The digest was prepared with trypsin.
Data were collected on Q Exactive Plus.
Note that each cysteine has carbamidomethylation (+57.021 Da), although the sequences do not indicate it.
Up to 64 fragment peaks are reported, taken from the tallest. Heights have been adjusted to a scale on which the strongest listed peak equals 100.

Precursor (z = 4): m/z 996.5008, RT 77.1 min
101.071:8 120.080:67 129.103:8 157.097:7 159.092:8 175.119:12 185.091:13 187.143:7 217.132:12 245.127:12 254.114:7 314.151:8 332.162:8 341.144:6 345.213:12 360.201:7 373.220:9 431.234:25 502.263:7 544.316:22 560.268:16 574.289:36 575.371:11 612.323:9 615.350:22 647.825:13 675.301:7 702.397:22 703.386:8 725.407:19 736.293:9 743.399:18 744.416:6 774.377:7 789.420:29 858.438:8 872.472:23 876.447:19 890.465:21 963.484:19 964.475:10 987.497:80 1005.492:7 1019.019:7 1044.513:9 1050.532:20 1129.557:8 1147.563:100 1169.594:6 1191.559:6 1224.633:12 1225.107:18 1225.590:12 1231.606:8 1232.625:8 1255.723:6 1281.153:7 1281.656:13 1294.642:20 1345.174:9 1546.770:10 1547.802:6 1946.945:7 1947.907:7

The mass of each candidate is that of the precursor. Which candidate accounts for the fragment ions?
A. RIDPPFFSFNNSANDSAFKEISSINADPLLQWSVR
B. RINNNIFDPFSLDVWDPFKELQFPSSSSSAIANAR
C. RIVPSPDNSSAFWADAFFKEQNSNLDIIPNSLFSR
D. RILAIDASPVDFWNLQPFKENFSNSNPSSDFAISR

Final answer: B, RINNNIFDPFSLDVWDPFKELQFPSSSSSAIANAR.

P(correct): 99%
Identified fragments:
* 1147.563 = y12
* 987.497 = b8
* 120.080 = imm. F
* 574.289 = y12++
* 789.420 = y8
* 431.234 = y4
* 872.472 = b7
* 702.397 = y7
* 615.350 = y6
* 544.316 = y5
* 1050.532 = y11
* 1294.642 = y13
* 963.484 = y10
* 725.407 = b6
* 876.447 = y9
* 560.268 = internal PFSLD
* 647.825 = y13++
* 1281.656 = b21++ 13C
* 185.091 = internal PS
* 175.119 = y1
* 217.132 = internal PF-CO
* 245.127 = internal PF
* 1546.770 = b13
* 1345.174 = b22++
* 612.323 = b5
* 1231.606 = b10
* 332.162 = internal PFS
* 314.151 = internal PFS-H2O
* 858.438 = y9-H2O
* 159.092 = imm. W
* 101.071 = imm. Q
* 1129.557 = y12-H2O
* 360.201 = y3
* 157.097 = internal PS-CO
* 1281.153 = b21++
* 502.263 = internal PFKE
* 1946.945 = b16
* 1019.019 = y19++
* 1169.594 = y21++